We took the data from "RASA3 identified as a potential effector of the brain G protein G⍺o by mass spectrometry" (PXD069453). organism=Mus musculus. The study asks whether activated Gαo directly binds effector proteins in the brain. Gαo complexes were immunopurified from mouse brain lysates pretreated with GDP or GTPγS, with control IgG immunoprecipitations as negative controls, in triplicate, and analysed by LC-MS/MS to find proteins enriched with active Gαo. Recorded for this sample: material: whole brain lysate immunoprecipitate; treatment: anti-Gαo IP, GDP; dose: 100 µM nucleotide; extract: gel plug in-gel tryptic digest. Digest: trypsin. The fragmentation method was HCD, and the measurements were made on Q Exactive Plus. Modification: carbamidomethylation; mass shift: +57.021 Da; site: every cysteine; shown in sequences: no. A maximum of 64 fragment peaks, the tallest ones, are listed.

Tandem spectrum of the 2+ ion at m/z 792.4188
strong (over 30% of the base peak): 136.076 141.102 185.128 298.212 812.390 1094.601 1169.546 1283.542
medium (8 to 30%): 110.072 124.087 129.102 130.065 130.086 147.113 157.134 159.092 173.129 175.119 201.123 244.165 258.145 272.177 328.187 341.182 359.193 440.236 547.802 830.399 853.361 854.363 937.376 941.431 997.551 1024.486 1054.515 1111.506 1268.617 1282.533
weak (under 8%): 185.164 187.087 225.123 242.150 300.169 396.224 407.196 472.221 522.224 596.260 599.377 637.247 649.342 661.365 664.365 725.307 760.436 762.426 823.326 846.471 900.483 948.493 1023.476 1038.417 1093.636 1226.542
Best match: SLGTMPPHVFAIADK [99%]
Mods: none
Theoretical neutral mass: 1582.8177 Da
Error: +3.3 ppm
Precursor neutral mass: 1582.823 Da
Peak identities: 1094.601 is y10, 147.113 is y1, 201.123 is b2, 129.102 is y1-18, 173.129 is a2, 130.086 is y1-17, 341.182 is b4-18, 110.072 is imm(H), 359.193 is b4, 258.145 is b3, 997.551 is y9, 547.802 is y10^2+, 472.221 is b5-18, 664.365 is y6, 900.483 is y8, 649.342 is PPHVFA internal